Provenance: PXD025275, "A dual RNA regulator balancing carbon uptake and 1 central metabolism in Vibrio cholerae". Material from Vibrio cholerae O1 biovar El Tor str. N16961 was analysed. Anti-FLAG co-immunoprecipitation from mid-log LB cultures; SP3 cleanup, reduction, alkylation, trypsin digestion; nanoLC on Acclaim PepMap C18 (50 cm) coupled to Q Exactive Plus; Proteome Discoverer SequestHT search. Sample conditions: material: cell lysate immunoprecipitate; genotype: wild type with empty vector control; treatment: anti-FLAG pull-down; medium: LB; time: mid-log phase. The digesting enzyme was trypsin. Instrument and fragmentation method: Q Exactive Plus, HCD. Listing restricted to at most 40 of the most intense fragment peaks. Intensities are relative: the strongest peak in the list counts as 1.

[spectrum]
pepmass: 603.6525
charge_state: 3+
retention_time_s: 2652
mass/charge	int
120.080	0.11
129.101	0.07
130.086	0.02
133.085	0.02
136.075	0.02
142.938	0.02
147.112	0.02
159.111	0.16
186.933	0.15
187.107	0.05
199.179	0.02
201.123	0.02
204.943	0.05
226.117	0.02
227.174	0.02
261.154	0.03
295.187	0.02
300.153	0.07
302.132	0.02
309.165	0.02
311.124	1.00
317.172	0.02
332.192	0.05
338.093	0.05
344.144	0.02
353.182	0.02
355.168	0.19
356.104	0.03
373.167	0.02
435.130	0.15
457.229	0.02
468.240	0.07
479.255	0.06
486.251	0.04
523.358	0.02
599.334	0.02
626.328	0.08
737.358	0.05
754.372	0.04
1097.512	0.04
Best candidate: SVDALLIDDIQFFANK
Confidence: 99%
Error: +0.0 ppm; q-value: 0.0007; Taxon: Vibrio cholerae; Stretches of unproven order: S1-V2, D8-I10
Assigned peaks: a2+ 159.111; Imm-F 120.080; y5+ 626.328; y1-H2O+ 129.101; internal DAL 300.153; b5-H2O+ 468.240; y4+ 479.255; y3+ 332.192; b2+ 187.107; y6-NH3+ 737.358; y9+ 1097.512; y6+ 754.372; b5+ 486.251; y2+ 261.154; b3+ 302.132; y1+ 147.112; b6+ 599.334; internal LIDD 457.229; b4+ 373.167; internal IDD 344.144; y1-NH3+ 130.086